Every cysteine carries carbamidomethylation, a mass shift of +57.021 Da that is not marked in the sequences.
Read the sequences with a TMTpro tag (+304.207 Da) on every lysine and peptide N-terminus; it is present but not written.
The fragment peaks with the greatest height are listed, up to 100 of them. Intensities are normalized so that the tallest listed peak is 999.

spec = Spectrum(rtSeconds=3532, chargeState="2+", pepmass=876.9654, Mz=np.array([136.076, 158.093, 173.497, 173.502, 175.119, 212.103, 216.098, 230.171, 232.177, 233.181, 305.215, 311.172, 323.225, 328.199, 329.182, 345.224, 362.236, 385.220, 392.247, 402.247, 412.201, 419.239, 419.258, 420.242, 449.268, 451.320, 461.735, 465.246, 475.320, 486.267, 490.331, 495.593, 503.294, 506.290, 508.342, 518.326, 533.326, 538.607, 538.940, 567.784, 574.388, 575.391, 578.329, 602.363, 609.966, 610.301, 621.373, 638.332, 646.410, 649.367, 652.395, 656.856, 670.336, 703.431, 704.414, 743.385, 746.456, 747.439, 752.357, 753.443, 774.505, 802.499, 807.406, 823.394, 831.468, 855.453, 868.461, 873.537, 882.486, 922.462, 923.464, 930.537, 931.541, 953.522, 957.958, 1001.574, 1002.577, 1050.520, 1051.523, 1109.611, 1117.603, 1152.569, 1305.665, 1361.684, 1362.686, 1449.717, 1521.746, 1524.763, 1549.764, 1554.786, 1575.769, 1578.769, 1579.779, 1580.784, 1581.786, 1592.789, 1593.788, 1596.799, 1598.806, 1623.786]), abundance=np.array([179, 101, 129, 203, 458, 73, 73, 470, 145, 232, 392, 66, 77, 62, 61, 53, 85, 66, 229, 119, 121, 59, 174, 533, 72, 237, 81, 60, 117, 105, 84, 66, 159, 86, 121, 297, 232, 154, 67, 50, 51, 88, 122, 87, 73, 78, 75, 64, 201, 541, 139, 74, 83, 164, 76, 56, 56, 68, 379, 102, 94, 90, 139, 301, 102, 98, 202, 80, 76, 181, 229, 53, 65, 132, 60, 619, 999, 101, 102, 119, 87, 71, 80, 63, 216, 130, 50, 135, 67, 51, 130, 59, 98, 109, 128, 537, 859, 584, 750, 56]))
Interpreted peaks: 158.09 y1-NH3+, 175.12 y1+, 216.10 int TGG, 305.22 intact tag, 311.17 int VQT-H2O, 328.20 y3-NH3+, 329.18 int VQT, 345.22 y3+, 385.22 y4-NH3+, 392.25 b1+, 402.25 y4+, 449.27 b2+, 486.27 y5-NH3+, 503.29 y5+, 506.29 b3+, 602.36 y6+, 752.36 b5+, 823.39 b6+, 831.47 y8+, 922.46 b7+, 930.54 y9+, 1001.57 y10+, 1050.52 b8+, 1051.52 b8+ isotope, 1361.68 y14+
Possible peptides:
1. SGGMDAVQTVTGGLR	99%
Mods: only the fixed ones; Chemical formula: C66[13C]7H126N20[15N]2O25S; Error: +0.1 ppm; Matched intensity: 24%; Species: Rattus norvegicus; Observed mass: 1751.916 Da; Order not shown by the fragments: M4-D5, G13-L14

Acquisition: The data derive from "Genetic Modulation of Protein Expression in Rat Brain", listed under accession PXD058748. The sample comes from Rattus norvegicus. The protease here was trypsin. MS/MS on Orbitrap Fusion, fragmentation by HCD.